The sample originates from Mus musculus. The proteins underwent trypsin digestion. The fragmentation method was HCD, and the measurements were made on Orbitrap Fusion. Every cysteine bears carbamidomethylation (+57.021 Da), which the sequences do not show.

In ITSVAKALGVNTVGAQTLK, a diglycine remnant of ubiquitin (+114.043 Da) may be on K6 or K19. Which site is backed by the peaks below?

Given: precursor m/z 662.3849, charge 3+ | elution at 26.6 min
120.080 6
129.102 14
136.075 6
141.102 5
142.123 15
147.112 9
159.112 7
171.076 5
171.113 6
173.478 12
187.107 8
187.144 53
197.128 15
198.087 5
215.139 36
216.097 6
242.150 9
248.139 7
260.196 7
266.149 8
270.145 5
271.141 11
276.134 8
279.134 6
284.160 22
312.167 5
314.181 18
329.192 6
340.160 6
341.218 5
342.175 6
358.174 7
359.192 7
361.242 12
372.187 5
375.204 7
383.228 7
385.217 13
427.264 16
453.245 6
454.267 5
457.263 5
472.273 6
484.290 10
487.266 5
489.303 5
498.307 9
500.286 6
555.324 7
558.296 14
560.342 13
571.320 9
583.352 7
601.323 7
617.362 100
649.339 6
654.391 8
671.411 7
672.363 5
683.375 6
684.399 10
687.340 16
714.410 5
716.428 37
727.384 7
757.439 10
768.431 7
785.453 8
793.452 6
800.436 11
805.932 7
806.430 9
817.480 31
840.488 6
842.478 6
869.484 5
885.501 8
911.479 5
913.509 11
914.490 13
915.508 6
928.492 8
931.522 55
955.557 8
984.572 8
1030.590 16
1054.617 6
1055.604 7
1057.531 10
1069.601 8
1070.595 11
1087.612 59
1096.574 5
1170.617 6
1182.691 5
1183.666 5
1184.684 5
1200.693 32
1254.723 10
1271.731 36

The site is K6, that is, ITSVAK(gg)ALGVNTVGAQTLK. Agreement with y6 at 617.362, y7 at 716.428 and y11 at 1087.612 is found for K6 but not for K19.

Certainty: 0.99
Peak assignments:
- 147.112: y1
- 260.196: y2
- 361.242: y3
- 489.303: y4
- 560.342: y5
- 617.362: y6
- 716.428: y7
- 817.480: y8
- 931.522: y9
- 1030.590: y10
- 1087.612: y11
- 1200.693: y12
- 1271.731: y13
- 757.439: y14^2
- 215.139: b2
- 472.273: b5
- 714.410: b6
- 785.453: b7
- 955.557: b9
- 1054.617: b10
- 129.102: y1-H2O
- 913.509: y9-H2O
- 914.490: y9-NH3
- 457.263: y9-H2O^2
- 1069.601: y11-H2O
- 1070.595: y11-NH3
- 1182.691: y12-H2O
- 1183.666: y12-NH3
- 197.128: b2-H2O
- 284.160: b3-H2O
- 383.228: b4-H2O
- 454.267: b5-H2O
- 768.431: b7-NH3
- 187.144: a2
- 159.112: internal SV-CO
- 171.113: internal VA
- 187.107: internal SV
- 198.087: internal NT-H2O
- 216.097: internal NT
- 242.150: internal ALG
- 271.141: internal GVN
- 314.181: internal AK(gg)
- 341.218: internal ALGV
- 358.174: internal GAQT
- 359.192: internal TSVA
- 372.187: internal GVNT
- 385.217: internal AK(gg)A
- 427.264: internal K(gg)AL
- 484.290: internal VAK(gg)A
- 500.286: internal SVAK(gg)